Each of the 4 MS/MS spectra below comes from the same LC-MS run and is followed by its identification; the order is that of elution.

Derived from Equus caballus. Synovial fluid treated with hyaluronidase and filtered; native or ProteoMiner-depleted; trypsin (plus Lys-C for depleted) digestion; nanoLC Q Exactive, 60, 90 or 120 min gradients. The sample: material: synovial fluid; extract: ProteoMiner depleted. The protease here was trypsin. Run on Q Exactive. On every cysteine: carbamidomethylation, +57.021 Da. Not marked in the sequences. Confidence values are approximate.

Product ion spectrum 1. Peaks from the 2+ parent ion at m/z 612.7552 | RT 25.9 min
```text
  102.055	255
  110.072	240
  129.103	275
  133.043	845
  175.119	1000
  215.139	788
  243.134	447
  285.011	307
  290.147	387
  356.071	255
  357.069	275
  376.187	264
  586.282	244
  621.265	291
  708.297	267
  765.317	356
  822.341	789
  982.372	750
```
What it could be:
1. LECGGSAMEDR 0.99
Identified fragments:
  102.055 immonium E
  133.043 immonium C(cam)
  175.119 y1
  215.139 a2
  243.134 b2
  290.147 y2
  621.265 y5
  708.297 y6
  765.317 y7
  822.341 y8
  982.372 y9

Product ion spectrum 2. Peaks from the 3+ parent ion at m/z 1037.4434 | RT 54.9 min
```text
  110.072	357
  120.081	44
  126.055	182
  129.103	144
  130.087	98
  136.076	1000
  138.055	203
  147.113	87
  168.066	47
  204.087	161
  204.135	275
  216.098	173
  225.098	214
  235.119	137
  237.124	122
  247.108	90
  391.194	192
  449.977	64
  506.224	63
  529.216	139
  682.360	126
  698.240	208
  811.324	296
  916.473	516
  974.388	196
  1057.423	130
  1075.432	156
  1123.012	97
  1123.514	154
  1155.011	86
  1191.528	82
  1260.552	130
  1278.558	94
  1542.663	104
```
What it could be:
1. HSGGDEDIYTYGSSVTYSCDPHFSMIGK 0.90
Identified fragments:
  110.072 immonium H
  120.081 immonium F
  129.103 y1-H2O
  130.087 y1-NH3
  136.076 immonium Y
  147.113 y1
  204.135 y2
  225.098 b2
  235.119 internal PH
  529.216 b10-H2O^2+
  682.360 y6
  698.240 b7
  811.324 b8
  916.473 y8
  974.388 b9
  1057.423 b10-H2O
  1075.432 b10
  1191.528 y10
  1260.552 y11-H2O
  1278.558 y11
  1542.663 y13

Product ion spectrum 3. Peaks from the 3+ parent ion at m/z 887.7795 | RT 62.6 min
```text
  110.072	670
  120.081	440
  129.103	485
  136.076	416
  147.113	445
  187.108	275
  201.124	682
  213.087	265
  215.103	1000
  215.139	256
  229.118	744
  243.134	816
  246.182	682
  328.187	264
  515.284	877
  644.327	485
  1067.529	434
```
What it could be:
1. VDLEAPSLGVHMESPDLNIEGPDVK 0.90
Identified fragments:
  110.072 immonium H
  129.103 y1-H2O
  147.113 y1
  187.108 a2
  201.124 internal SL
  213.087 internal PD
  215.103 b2
  215.139 internal LE-CO
  229.118 internal DL
  243.134 internal LE
  246.182 y2
  328.187 b3
  515.284 y5
  644.327 y6
  1067.529 y20^2+

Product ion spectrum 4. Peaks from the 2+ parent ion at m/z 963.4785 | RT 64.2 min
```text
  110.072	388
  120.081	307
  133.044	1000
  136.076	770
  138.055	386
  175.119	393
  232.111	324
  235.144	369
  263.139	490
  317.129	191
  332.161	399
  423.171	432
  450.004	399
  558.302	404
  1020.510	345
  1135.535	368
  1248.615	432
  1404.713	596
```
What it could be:
1. VYCVGVLDFEQAQLER 0.90
Identified fragments:
  120.081 immonium F
  133.044 immonium C(cam)
  136.076 immonium Y
  175.119 y1
  235.144 a2
  263.139 b2
  317.129 internal CVG
  423.171 b3
  1020.510 y8
  1135.535 y9
  1248.615 y10
  1404.713 y12